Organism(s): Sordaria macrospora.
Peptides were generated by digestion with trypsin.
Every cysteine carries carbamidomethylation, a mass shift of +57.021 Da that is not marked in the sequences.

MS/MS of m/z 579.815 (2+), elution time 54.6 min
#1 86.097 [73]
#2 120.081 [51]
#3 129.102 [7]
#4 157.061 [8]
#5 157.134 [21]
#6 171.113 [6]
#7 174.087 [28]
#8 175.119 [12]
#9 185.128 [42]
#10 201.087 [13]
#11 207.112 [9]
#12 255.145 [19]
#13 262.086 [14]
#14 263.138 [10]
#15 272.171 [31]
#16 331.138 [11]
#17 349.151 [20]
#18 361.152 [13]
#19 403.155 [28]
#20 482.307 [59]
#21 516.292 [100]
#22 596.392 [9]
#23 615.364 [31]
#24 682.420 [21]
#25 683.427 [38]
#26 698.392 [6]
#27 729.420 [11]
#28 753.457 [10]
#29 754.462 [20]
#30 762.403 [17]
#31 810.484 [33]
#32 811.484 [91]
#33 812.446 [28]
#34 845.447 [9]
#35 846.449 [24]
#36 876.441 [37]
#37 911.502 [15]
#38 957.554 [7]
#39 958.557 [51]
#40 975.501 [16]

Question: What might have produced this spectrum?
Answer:
* NSFGASLPIPR [firm]

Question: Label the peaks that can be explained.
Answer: immonium L/I = 86.097 | y4 = 482.307 | immonium F = 120.081 | y8 = 810.484 | y2 = 272.171 | a2 = 174.087 | y6 = 682.420 | b3 = 349.151 | y2-NH3 = 255.145 | y1 = 175.119 | b3-H2O = 331.138 | y7 = 753.457 | y9 = 957.554

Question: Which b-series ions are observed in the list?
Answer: b3.

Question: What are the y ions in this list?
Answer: y1, y2, y4, y6, y7, y8 and y9.

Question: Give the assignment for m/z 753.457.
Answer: The peak at m/z 753.457 comes from y7, that is, the last 7 residues (ASLPIPR), charge 1+.

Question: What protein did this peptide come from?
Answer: HAD-superfamily hydrolase (SMACR_05609, A0A8S8ZQK8), residues 118 to 128.